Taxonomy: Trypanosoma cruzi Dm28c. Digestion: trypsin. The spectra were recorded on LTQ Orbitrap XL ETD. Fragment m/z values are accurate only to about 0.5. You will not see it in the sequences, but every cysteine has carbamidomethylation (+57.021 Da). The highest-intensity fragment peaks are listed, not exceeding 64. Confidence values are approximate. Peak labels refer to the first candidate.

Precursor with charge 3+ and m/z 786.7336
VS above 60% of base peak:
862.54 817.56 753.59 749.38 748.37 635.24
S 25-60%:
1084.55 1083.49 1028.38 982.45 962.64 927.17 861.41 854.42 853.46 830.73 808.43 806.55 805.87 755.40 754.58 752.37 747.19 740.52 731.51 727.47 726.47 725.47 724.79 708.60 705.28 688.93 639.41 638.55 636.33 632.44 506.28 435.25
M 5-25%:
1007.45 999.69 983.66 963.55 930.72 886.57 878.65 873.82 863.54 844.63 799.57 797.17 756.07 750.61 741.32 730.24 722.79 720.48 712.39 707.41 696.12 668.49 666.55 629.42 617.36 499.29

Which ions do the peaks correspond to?
435.25 (y(3)); 499.29 (b(6)); 506.28 (y(4)); 635.24 (y(5)); 636.33 (y(5) isotope); 638.55 (y(11)++); 688.93 (y(12)++); 707.41 (b(8)-H2O); 725.47 (b(8)); 740.52 (b(15)-H2O++); 748.37 (y(6)); 749.38 (b(15)++); 753.59 (y(13)++); 805.87 (b(16)++); 817.56 (y(14)++); 853.46 (b(9)); 854.42 (b(9) isotope); 861.41 (y(7)); 862.54 (b(17)++); 873.82 (y(15)++); 927.17 (b(18)++); 930.72 (y(16)++); 962.64 (b(19)++); 982.45 (b(10)); 1028.38 (b(20)++); 1083.49 (b(11)); 1084.55 (b(11) isotope)

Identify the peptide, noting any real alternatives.
  VGGDGILLQETPSTELLEAMER, 0.99

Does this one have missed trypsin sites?
Zero missed sites.

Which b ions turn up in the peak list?
b6, b8, b9, b10, b11, b15, b16, b17, b18, b19 and b20.

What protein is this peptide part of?
Nuclear pore protein (TCDM_08273, V5BCK1), residues 629 to 650.